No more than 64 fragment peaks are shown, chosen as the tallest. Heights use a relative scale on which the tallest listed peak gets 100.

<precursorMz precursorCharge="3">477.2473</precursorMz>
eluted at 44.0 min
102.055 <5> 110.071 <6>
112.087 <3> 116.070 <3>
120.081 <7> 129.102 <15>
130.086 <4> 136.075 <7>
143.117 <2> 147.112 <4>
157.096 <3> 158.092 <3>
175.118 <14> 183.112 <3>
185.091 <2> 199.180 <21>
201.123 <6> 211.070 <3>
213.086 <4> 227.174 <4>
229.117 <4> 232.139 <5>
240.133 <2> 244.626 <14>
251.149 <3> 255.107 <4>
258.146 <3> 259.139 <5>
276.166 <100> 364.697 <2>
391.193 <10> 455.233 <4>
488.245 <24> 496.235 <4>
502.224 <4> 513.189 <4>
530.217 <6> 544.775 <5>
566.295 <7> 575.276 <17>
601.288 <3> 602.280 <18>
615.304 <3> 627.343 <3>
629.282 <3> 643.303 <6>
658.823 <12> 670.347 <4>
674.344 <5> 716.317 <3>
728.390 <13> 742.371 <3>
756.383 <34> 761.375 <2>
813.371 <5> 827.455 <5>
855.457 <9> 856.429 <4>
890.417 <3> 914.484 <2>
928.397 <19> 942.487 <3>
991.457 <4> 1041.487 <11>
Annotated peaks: {"102.055": "Imm-E", "112.087": "Imm-R-NH3", "157.096": "SP-CO internal", "158.092": "y1-NH3", "175.118": "y1", "185.091": "SP internal", "199.180": "a2", "201.123": "ID-CO internal", "213.086": "PD internal", "227.174": "b2", "229.117": "ID internal", "244.626": "y4++", "259.139": "y2-NH3", "276.166": "y2", "391.193": "y3", "488.245": "y4", "530.217": "DREE internal", "575.276": "y5", "602.280": "y10++", "627.343": "b5", "658.823": "y11++", "674.344": "y6", "728.390": "a6", "756.383": "b6", "827.455": "a7", "855.457": "b7", "914.484": "a8", "942.487": "b8"}
ID: LIDREEVSPDTR, confident
Modifications: none
Chemical formula: C59H100N18O23
Matched intensity: 67%
Cleavages seen: 9 of 11
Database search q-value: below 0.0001
From protein: NADH-cytochrome b5 reductase (MEDL_24810, A0A8S3RX71)
Position in protein: 52-63
Taxon: Mytilus edulis
Measured neutral mass: 1428.720 Da

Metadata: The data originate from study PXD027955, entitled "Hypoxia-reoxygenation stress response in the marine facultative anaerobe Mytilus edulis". Source species: Mytilus edulis. The sample: material: digestive gland mitochondria; extract: phosphoprotein enrichment; treatment: normoxic control. The sample was digested using trypsin. These spectra were measured on Q Exactive.